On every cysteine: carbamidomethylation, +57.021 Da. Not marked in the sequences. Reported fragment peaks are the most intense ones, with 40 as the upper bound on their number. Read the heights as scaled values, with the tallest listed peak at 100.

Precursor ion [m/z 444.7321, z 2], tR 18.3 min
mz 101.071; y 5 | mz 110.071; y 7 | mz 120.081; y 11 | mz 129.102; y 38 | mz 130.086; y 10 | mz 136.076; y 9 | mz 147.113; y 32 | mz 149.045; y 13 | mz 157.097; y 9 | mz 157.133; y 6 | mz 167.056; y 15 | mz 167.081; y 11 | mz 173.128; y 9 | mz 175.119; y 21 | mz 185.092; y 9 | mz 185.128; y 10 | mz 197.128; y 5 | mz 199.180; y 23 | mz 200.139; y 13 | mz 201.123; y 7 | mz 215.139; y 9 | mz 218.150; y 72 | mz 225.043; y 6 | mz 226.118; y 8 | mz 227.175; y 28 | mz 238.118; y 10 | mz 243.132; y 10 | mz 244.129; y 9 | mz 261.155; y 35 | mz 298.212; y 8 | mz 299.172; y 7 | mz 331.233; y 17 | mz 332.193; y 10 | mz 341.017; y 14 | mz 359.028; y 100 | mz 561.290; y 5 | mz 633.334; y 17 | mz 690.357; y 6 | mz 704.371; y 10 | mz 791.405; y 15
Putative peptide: PSAPVFDR 0.99
Modified residues: none
Explained intensity: 17%
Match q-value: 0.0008
Source protein: Protein virilizer homolog (VIRMA, Q69YN4)
Protein positions: 79-86
Residues the ladder does not order: P4-D7
Marked peaks:
y(1): 175.119
y(5): 633.334
y(6): 704.371
y(7): 791.405
b(2): 185.092
b(2)-H2O: 167.081
b(3)-H2O: 238.118
a(2): 157.097
imm. F: 120.081

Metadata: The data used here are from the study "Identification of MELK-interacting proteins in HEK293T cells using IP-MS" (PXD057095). The sample comes from Homo sapiens. The sample: strain: HEK293T; material: cell lysate; extract: anti-FLAG immunoprecipitate, 3×FLAG peptide eluate; time: 48 h after transfection. Proteins were cut into peptides with trypsin. Instrument: Q Exactive HF; fragmentation: HCD.